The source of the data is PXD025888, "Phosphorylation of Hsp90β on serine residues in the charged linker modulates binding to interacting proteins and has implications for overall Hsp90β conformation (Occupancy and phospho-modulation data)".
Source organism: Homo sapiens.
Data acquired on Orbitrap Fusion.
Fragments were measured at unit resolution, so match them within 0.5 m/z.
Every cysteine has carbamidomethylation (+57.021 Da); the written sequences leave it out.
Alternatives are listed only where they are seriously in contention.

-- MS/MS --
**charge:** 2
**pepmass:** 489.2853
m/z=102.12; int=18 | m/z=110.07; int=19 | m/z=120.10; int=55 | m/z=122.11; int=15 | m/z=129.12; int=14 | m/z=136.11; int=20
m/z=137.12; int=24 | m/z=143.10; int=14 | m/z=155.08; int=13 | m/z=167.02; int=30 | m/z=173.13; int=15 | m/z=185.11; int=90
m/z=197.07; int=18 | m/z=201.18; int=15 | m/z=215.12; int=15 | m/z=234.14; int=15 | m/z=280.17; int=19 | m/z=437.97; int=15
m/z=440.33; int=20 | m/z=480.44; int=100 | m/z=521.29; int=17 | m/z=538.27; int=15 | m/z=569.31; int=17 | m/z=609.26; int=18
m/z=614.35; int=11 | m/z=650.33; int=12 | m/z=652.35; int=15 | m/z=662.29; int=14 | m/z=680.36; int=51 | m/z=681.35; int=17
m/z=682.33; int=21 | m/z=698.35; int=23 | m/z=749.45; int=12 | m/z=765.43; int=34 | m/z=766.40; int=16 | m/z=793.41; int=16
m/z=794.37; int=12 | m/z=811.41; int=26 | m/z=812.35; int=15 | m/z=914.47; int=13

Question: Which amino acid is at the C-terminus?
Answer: Arginine, written R.

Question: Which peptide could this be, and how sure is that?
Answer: R(+10)LEEAALR(+10) (very high)

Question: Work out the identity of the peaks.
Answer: {"y1": 185.11, "y4": 440.33, "y5": 569.31, "y6": 698.35, "y7": 811.41, "b2": 280.17, "b4": 538.27, "b5": 609.26, "b6": 680.36, "b7": 793.41, "y1-H2O": 167.02, "b4-NH3": 521.29, "b6-H2O": 662.29, "a6": 652.35, "a7": 765.43, "precursor-H2O^2": 480.44, "y7+i": 812.35}

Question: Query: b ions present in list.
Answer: b2, b4, b5, b6 and b7.

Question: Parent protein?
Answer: PAT complex subunit CCDC47 (CCDC47, Q96A33), residues 455 to 462.

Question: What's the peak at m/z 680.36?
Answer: m/z 680.36 is b6: the first 6 residues (RLEEAA), charge 1+.